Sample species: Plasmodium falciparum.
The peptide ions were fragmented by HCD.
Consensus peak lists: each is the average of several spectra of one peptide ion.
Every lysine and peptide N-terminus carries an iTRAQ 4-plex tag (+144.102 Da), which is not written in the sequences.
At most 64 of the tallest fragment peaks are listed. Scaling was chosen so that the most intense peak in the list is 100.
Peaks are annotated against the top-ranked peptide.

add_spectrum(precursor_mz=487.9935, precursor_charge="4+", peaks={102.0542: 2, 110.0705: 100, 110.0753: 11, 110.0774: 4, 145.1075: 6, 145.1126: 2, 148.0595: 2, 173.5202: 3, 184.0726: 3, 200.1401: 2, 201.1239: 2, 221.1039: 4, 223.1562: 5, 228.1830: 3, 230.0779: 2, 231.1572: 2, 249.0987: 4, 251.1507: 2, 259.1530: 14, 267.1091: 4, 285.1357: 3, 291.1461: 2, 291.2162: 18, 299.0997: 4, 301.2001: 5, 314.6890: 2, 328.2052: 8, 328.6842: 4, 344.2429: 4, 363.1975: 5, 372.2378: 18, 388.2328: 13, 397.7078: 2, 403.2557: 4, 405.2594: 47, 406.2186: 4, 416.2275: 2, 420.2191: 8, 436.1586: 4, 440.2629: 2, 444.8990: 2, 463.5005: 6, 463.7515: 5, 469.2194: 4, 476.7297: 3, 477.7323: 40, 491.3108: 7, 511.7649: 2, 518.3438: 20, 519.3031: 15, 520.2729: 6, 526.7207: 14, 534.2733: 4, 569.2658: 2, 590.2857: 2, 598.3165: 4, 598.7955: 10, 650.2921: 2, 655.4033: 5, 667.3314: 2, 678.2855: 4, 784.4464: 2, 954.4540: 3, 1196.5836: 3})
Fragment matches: 291.2162 y1, 405.2594 y2, 518.3438 y3, 655.4033 y4, 328.2052 y4(2+), 784.4464 y5, 259.1530 b1, 372.2378 b2, 519.3031 b3, 328.6842 b4(2+), 526.7207 b7(2+), 388.2328 y2-NH3, 440.2629 y6-H2O(2+), 598.3165 y9-H3PO4(2+), 363.1975 b5-H3PO4(2+), 420.2191 b6-H3PO4(2+), 954.4540 b7-H3PO4, 477.7323 b7-H3PO4(2+), 534.2733 b8-H3PO4(2+), 1196.5836 b9-H3PO4, 598.7955 b9-H3PO4(2+), 667.3314 b10-H3PO4(2+), 231.1572 a1, 344.2429 a2, 491.3108 a3, 463.5005 parent-H3PO4(4+), 223.1562 int. HI-CO, 230.0779 int. ND, 249.0987 int. EH-H2O, 251.1507 int. HI, 267.1091 int. EH, 285.1357 int. FH, 102.0542 E immonium, 110.0705 H immonium, 145.1075 intact tag, 463.7515 parent-H3PO4(4+) isotope
Sequence: NIFHS[Phospho]NDIEHINK (0.99)
Modifications: phosphorylation on S5 | Chemical formula: C77[13C]6H130N23[15N]2O27P | Theoretical neutral mass: 1947.9448 Da | Backbone bonds with an ion: 10 of 12